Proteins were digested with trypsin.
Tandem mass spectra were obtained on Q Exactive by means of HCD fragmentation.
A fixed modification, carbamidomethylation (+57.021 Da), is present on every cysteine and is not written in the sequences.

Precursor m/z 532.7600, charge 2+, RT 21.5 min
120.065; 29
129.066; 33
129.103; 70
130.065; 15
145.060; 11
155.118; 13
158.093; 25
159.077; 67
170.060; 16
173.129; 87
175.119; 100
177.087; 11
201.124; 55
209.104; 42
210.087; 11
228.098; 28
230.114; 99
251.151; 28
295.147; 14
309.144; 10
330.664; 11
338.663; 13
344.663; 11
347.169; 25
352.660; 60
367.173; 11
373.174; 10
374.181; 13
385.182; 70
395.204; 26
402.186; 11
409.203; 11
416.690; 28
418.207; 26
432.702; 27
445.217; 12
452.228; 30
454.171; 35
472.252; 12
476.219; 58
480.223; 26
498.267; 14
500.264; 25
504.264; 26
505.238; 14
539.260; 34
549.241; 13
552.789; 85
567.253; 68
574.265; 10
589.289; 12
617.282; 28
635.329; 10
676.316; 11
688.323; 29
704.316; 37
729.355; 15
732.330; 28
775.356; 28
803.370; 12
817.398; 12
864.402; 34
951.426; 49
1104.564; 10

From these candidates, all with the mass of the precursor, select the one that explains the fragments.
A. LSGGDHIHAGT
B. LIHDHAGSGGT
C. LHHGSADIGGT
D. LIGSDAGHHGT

(A)

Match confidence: 99%
Labelled peaks:
mz,ion
120.065,y1
159.077,y2-H2O
173.129,a2
177.087,y2
201.124,b2
230.114,y3-H2O
367.173,y4-H2O
385.182,y4
409.203,b8++
432.702,y9++
476.219,y10++
498.267,y5
539.260,a6
549.241,b6-H2O
567.253,b6
635.329,y6
817.398,b8
864.402,y9
951.426,y10